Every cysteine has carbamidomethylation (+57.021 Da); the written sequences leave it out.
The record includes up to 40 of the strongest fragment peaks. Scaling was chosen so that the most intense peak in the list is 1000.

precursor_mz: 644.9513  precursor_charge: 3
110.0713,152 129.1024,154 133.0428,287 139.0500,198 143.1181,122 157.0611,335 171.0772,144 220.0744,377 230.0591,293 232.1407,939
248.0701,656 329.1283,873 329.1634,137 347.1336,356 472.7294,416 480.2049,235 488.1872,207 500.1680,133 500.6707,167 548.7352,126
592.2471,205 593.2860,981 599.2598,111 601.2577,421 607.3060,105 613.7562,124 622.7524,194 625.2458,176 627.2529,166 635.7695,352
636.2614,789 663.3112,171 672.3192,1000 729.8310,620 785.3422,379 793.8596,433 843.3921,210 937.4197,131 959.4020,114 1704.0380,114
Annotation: {"y2": 232.1407, "y9++": 472.7294, "y12++": 593.2860, "y14++": 672.3192, "y15++": 729.8310, "y17++": 843.3921, "b2": 248.0701, "b3": 347.1336, "b16++": 793.8596, "y3-H2O": 329.1634, "y14-H2O++": 663.3112, "b2-H2O": 230.0591, "b3-H2O": 329.1283, "b16-NH3++": 785.3422, "a1": 133.0428, "a2": 220.0744, "internal P(ox)G": 171.0772}
Interpretation: CSVQDGTP(ox)GAP(ox)GTP(ox)GRDGR (low)
Precursor neutral mass: 1931.832 Da

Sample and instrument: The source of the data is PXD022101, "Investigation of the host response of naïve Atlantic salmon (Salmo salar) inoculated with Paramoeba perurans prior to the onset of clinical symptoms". Sample source (organism): Salmo salar. Experimental condition: material: blood serum. Digest: trypsin. For these measurements the instrument was Q Exactive and fragmentation was done by HCD.